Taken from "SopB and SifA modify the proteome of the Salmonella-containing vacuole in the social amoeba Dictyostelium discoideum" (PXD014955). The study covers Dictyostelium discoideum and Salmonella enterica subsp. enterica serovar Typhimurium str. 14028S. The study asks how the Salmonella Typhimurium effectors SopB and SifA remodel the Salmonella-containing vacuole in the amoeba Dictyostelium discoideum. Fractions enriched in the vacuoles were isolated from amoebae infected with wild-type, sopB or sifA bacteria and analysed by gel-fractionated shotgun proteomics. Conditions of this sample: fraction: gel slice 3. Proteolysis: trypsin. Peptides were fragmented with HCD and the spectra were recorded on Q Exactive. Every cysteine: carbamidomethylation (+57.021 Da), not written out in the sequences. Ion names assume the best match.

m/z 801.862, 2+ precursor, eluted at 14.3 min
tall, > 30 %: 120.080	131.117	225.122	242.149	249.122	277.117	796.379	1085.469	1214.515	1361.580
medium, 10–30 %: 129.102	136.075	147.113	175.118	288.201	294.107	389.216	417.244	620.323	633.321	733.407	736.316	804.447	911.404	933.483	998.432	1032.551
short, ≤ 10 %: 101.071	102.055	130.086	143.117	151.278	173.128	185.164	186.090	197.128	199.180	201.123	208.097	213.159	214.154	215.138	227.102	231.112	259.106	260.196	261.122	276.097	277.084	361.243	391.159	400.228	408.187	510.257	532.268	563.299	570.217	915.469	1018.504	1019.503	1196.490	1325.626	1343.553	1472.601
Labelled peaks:
175.118 → y1+ +R
288.201 → y2+ +I
417.244 → y3+ +E
532.268 → y4+ +D
633.321 → y5+ +T
796.379 → y6+ +Y
911.404 → y7+ +D
998.432 → y8+ +S
1085.469 → y9+ +S
1214.515 → y10+ +E
1361.580 → y11+ +F
242.149 → b2+ +LQ
389.216 → b3+ +F
1196.490 → y10-H2O+
1472.601 → y12-NH3+
736.316 → y12-H2O++
225.122 → b2-NH3+
214.154 → a2+
249.122 → internal FE-CO
259.106 → internal FE-H2O
277.117 → internal FE
101.071 → Q immonium
102.055 → E immonium
120.080 → F immonium
136.075 → Y immonium
Sequence: LQFESSDYTDEIR
Certainty: highly likely, 90%
Alternative assignments: -
PTMs: none
Bonds covered: 11 of 12
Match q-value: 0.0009
Protein match: Myosin-I heavy chain (myoI, Q9U1M8)
Taxon: Dictyostelium discoideum
Precursor neutral mass: 1601.709 Da
Residues the ladder does not order: L1-Q2